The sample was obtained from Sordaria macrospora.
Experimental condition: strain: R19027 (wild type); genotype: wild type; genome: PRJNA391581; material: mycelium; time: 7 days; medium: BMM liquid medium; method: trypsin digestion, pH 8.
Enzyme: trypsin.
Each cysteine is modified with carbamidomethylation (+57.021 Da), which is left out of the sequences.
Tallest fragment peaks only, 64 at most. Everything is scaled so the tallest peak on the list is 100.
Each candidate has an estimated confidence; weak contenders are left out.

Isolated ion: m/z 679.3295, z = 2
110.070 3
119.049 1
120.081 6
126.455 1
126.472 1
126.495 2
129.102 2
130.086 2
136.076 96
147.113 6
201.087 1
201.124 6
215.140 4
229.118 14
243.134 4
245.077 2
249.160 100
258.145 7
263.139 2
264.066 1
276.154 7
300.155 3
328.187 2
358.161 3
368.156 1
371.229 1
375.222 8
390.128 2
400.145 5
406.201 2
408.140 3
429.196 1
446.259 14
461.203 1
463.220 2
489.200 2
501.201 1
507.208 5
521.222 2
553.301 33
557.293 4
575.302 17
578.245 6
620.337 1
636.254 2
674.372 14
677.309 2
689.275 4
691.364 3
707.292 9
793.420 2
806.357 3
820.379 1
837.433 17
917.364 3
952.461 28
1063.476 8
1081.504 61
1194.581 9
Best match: YLEDYVEAVEK (firm, 99%)
Modified residues: none
Chemical formula: C62H92N12O22
Calculated mass: 1356.6449 Da
Matched intensity: 81%
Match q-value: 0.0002
Source protein: PH domain-containing protein (SMACR_06313, A0A8S9A2Y7)
Taxon: Sordaria macrospora
Cleavage: one end was not made by the enzyme
Residues the ladder does not order: none
Annotated peaks:
y(1): 147.11
y(2): 276.15
y(3): 375.22
y(4): 446.26
y(5): 575.30
y(6): 674.37
y(7): 837.43
y(8): 952.46
y(9): 1081.50
y(10): 1194.58
b(3): 406.20
b(4): 521.22
y(1)-H2O: 129.10
y(1)-NH3: 130.09
y(2)-H2O: 258.15
y(5)-H2O: 557.29
a(2): 249.16
internal EA: 201.09
internal VE-CO: 201.12
internal LE-CO: 215.14
internal VE: 229.12
internal LE: 243.13
internal ED: 245.08
internal YV: 263.14
internal VEA: 300.16
internal LED: 358.16
internal EDY-H2O: 390.13
internal EDY: 408.14
internal EAVE: 429.20
internal YVEA: 463.22
internal EDYV: 507.21
Imm-Y: 136.08